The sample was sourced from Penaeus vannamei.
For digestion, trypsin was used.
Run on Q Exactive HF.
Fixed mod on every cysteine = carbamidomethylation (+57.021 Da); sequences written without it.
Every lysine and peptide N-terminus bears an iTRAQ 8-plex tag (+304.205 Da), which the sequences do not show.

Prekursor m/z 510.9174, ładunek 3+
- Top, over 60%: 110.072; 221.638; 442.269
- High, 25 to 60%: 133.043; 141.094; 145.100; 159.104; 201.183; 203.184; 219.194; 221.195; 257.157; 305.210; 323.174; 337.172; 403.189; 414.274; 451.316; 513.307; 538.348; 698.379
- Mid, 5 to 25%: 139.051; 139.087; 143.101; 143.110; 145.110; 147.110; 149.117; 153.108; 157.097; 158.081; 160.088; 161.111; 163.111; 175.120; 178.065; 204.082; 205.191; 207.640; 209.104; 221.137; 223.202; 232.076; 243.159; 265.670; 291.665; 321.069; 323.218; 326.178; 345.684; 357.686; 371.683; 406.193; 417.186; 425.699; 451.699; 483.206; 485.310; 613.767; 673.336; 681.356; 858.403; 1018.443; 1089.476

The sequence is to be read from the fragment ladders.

The precursor at m/z 510.9174 with charge 3+ has a neutral mass of 1529.730 Da.

With water plus a proton (19.018) as the starting point, the y ladder from the C-terminus reads:
y1 451.316: +432.298 = K(+304.21)
y2 538.348: +87.032 = S
y3 698.379: +160.031 = C(+57.02)
y4 858.403: +160.024 = C(+57.02)
y5 1018.443: +160.040 = C(+57.02)
y6 1089.476: +71.033 = A
From the last y ion to the whole peptide (MH+): 441.26 = H with the terminal +304.21

Starting from a proton (1.007), the b series reads from the N-terminus:
b1 442.269: +441.262 = H with the terminal +304.21
b2 513.307: +71.038 = A
b3 673.336: +160.029 = C(+57.02)

So the match is HACCCSK, and its mass works out to 1529.736 Da.

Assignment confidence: secure
Peak assignments: 110.072 H immonium, 133.043 C(cam) immonium, 221.638 b1++, 232.076 internal-AC, 257.157 b2++, 305.210 whole tag, 321.069 internal-CC, 337.172 b3++, 414.274 a1, 417.186 b4++, 442.269 b1, 451.316 y1, 485.310 a2, 513.307 b2, 538.348 y2, 673.336 b3, 681.356 y3-NH3, 698.379 y3, 858.403 y4, 1018.443 y5, 1089.476 y6